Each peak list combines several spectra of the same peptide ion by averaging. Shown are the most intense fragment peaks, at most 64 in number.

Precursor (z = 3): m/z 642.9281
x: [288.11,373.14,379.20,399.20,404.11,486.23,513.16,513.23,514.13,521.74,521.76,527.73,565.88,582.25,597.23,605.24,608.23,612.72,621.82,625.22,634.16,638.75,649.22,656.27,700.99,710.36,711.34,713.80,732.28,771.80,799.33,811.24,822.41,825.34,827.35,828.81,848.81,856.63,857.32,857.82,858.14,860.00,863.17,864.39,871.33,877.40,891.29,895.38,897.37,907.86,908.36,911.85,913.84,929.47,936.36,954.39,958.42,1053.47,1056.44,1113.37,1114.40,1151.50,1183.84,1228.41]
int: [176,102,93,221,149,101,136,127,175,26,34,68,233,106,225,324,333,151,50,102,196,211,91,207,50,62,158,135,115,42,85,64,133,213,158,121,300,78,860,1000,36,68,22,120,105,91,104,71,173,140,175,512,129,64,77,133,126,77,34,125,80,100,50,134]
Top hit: NVGDDDEEVEDHSSHSR (prob. 0.99)
Modified residues: none | Formula: C74H111N25O36 | Intensity explained: 35% | Bonds covered: 9 of 16
Fragment annotation:
  399.20 y3+
  486.23 y4+
  656.27 y11++
  713.80 y12++
  825.34 y7+
  828.81 y14++
  848.81 y15-NH3++
  857.32 y15++
  857.82 y15++ 13C
  936.36 y8-H2O+
  954.39 y8+
  1053.47 y9+

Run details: The specimen is from Zea mays. The spectra were recorded with CID fragmentation.